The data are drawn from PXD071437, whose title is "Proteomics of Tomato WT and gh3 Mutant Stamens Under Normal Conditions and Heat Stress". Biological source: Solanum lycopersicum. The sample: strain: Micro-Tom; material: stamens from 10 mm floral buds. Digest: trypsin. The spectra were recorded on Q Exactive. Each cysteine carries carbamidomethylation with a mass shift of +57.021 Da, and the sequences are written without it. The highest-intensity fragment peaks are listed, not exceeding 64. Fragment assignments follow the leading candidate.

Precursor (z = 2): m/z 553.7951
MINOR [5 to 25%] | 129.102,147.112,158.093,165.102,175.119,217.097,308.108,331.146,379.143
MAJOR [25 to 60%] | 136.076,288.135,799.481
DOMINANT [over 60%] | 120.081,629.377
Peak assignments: imm. F = 120.081, y1-NH3 = 158.093, y1 = 175.119, b2 = 308.108, int(CAV) = 331.146, b3 = 379.143, y5 = 629.377, y7 = 799.481
Best candidate: FCAVPPFLR [99%]
PTMs: only the fixed ones | Chemical formula: C53H79N13O11S | Monoisotopic mass: 1105.5743 Da | Mass error: +1.2 ppm | Bonds covered: 4 of 8 | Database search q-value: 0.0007 | From protein: phospholipase A2 (LOC101252788, A0A3Q7H521) | Position in protein: 54-62 | Protein's organism: Solanum lycopersicum | Measured neutral mass: 1105.576 Da | Order not shown by the fragments: F1-C2, P5-L8